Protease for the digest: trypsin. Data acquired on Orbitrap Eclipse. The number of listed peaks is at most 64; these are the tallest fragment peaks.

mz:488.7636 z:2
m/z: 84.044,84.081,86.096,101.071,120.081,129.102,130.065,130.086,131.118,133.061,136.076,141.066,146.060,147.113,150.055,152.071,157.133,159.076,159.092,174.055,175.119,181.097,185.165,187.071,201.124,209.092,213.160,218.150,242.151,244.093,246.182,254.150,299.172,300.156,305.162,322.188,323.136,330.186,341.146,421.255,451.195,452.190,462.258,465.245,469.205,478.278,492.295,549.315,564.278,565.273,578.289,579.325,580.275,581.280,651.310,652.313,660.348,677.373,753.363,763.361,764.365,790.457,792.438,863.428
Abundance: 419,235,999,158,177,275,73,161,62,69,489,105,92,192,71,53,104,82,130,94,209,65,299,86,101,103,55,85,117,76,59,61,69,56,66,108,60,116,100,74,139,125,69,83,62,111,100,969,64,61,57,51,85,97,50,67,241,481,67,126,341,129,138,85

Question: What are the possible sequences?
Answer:
1. ADLQGAVFR | 99%

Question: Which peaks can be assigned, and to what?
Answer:
86.096,Imm-L/I
549.315,y5
677.373,y6
84.044,Imm-Q-NH3
660.348,y6-NH3
175.119,y1
120.081,Imm-F
101.071,Imm-Q
790.457,y7
322.188,y2
492.295,y4
187.071,b2
159.076,a2
421.255,y3
299.172,int(LQG)
305.162,y2-NH3
300.156,b3

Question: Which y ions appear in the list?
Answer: y1, y2, y3, y4, y5, y6 and y7.

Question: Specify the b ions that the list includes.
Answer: b2 and b3.

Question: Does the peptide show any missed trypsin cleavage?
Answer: Count: 0.

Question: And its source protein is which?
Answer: Thylakoid lumenal 17.4 kDa protein (KIW84_052352, A0A9D4WPU8, Pisum sativum), residues 184 to 192.